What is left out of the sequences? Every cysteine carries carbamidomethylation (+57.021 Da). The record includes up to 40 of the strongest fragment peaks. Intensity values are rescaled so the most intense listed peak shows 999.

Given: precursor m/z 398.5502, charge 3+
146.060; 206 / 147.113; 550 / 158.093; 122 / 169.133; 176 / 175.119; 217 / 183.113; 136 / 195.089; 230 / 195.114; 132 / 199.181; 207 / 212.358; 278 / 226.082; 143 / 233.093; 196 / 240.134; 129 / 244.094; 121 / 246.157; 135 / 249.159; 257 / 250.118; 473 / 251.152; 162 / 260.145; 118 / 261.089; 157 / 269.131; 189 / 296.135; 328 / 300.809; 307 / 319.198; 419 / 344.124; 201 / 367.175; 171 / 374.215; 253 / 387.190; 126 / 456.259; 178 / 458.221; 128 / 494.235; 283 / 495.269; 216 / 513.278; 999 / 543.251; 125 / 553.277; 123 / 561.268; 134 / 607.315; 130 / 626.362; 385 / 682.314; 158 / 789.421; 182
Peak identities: 175.119 is y1 +R; 246.157 is y2 +A; 374.215 is y3 +Q; 251.152 is b2 +LH; 494.235 is b4 +DQ; 607.315 is b5 +L; 158.093 is y1-NH3; 456.259 is y4-NH3
Top hit: LHDQLNVQAR
Certainty: 98%
PTMs: none
Elemental formula: C50H84N18O16
Precursor mass error: -2.1 ppm
Bonds covered: 6 of 9
Apparently also in the isolation window: MKETAENYLGHTAK/4 at m/z 398.95, with 147.113 is y1; 260.145 is b2; 319.198 is y3; 513.278 is y5; 561.268 is b5; 626.362 is y6

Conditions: The material is from Rattus norvegicus. Recorded for this sample: strain: Sprague-Dawley; material: liver; treatment: disulfiram; dose: 100 mg/kg body weight; medium: standard diet; time: 12 weeks. Cleaved with trypsin. Acquisition: HCD on Q Exactive.